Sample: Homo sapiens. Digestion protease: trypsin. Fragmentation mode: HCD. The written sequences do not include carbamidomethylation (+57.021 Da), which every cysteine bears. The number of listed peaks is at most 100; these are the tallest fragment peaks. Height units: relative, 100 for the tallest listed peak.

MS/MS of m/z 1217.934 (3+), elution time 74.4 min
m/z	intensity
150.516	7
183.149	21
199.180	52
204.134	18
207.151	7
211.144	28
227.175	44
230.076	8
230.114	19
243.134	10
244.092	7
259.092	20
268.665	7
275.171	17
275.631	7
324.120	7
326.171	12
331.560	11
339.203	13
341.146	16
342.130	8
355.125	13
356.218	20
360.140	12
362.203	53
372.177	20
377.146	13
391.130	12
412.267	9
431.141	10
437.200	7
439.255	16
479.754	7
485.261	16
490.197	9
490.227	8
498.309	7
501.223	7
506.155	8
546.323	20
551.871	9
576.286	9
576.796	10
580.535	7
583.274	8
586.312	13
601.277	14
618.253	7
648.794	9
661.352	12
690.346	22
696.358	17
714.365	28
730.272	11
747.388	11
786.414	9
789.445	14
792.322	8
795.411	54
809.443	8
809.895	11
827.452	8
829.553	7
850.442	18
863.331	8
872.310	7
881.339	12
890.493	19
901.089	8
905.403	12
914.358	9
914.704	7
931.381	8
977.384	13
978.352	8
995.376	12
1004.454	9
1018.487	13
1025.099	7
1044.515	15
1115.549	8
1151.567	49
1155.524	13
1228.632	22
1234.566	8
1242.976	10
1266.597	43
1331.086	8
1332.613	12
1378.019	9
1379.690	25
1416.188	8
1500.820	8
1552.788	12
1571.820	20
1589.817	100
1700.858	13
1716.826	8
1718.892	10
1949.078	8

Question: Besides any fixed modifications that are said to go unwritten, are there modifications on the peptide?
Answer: Yes, it is modified: oxidation on M9.

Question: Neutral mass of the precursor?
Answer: 3650.780 Da, i.e. (m/z − 1.00728) × 3.

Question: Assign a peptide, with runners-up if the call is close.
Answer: {"LLEETQLDM(ox)NEFDNLLQPIIDTCTKDAISAGK": "99%"}

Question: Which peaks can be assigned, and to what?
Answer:
y2	204.134
y3	275.171
y4	362.203
y6	546.323
y7	661.352
y8	789.445
y9	890.493
y11	1151.567
y11(2+)	576.286
y12	1266.597
y13	1379.690
y13(2+)	690.346
y15	1589.817
y15(2+)	795.411
b2	227.175
b3	356.218
b4	485.261
b5	586.312
b6	714.365
b7	827.452
y15-18	1571.820
y15-18(2+)	786.414
y16-17	1700.858
y16-18(2+)	850.442
b6-18	696.358
b7-18	809.443
a2	199.180
PI-28 internal	183.149
PI internal	211.144
DN internal	230.076
TQ internal	230.114
LE internal	243.134
NE internal	244.092
EE internal	259.092
LQP internal	339.203
EET-18 internal	342.130
EET internal	360.140
LEE internal	372.177
FDN internal	377.146
M(ox)NE internal	391.130
PIID internal	439.255
LDM(ox)N internal	490.197
FDNL internal	490.227
DM(ox)NE internal	506.155

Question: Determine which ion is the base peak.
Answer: What appears at m/z 1589.817 is y15, namely the last 15 residues (PIIDTCTKDAISAGK), charge 1+.

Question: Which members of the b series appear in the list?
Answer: b2, b3, b4, b5, b6 and b7.

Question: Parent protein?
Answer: Calcium homeostasis endoplasmic reticulum protein (CHERP, Q8IWX8), residues 146 to 177.

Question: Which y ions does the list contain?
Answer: y2, y3, y4, y6, y7, y8, y9, y11, y12, y13 and y15.